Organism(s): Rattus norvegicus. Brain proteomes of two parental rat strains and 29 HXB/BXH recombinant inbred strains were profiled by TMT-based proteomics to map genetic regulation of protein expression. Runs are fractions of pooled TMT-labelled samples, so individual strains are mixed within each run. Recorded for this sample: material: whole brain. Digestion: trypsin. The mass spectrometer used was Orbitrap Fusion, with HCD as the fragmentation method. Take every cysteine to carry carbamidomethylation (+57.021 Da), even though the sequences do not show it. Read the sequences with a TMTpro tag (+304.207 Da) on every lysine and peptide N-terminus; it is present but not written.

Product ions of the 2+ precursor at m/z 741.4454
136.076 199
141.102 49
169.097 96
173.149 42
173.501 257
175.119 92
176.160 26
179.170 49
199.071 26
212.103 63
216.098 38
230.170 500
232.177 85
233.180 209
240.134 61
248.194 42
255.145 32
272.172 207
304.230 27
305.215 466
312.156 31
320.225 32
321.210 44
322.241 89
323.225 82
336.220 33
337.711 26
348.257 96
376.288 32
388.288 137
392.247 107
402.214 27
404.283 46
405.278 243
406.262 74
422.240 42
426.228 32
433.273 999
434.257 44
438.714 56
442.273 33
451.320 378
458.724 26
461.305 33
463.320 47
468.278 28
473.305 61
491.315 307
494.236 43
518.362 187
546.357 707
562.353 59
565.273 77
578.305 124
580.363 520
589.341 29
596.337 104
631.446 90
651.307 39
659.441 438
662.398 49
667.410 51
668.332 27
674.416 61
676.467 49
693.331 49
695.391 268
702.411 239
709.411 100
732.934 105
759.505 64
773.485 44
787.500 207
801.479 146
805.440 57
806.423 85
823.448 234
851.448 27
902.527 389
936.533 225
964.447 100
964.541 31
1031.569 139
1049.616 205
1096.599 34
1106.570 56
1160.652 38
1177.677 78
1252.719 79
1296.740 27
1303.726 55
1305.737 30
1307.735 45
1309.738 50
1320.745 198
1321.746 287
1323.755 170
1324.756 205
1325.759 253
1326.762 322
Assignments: {"305.215": "tag ion", "405.278": "a1", "433.273": "b1", "451.320": "y1", "518.362": "a2", "546.357": "b2", "562.353": "y2-H2O", "580.363": "y2", "631.446": "a3", "659.441": "b3", "695.391": "y3", "732.934": "prec-NH3++", "759.505": "a4", "787.500": "b4", "805.440": "y4-H2O", "806.423": "y4-NH3", "823.448": "y4", "902.527": "b5", "936.533": "y5", "1031.569": "b6", "1049.616": "y6"}
Top candidate: QLLQDEK
Confidence in the match: 0.98
Modifications: only the fixed ones; Mass error: +1.1 ppm; Share of listed intensity explained: 46%; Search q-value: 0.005; Order taken from the database: none